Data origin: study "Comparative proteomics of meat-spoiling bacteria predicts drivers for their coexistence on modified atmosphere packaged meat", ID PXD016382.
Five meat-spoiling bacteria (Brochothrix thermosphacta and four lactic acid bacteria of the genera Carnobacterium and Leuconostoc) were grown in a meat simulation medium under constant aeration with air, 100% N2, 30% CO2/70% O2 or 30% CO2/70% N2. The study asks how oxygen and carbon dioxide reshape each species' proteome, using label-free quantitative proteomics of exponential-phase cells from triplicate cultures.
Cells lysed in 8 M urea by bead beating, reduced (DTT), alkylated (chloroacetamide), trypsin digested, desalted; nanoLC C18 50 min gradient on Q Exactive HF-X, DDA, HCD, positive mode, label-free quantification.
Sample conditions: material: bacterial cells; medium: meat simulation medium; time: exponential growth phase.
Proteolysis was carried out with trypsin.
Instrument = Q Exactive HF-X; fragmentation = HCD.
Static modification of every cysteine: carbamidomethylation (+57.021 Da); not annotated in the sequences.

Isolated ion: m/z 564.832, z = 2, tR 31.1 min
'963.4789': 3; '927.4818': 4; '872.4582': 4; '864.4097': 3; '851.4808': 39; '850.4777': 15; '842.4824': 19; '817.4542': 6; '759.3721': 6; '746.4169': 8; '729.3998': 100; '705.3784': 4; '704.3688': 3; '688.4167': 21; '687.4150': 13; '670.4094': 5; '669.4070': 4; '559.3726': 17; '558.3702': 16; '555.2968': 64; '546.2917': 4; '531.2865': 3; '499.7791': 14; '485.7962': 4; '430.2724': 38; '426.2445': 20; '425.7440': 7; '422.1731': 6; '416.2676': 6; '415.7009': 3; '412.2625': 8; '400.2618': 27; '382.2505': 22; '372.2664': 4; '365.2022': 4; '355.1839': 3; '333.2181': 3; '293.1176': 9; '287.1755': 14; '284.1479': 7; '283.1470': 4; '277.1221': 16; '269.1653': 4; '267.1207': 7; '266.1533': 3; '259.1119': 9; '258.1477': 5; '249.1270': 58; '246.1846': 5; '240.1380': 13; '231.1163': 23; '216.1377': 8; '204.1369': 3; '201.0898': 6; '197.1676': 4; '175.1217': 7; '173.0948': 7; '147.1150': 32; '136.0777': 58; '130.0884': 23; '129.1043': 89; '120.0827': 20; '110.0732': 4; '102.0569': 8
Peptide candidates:
- ASKLPTDQIR: very high
Bonds covered: 5 of 9
From protein: Carbamoyl phosphate synthase small chain (pyrAA, A0A1D2JX70)
Position in protein: 147-156
Species: Brochothrix thermosphacta
Observed mass: 1127.649 Da
Annotation: 175.1217 (y(1)+) | 416.2676 (y(3)+) | 729.3998 (y(6)+) | 365.2022 (y(6)++) | 842.4824 (y(7)+) | 485.7962 (y(8)++) | 287.1755 (b(3)+) | 400.2618 (b(4)+) | 269.1653 (b(3)-H2O+) | 382.2505 (b(4)-H2O+) | 372.2664 (a(4)+)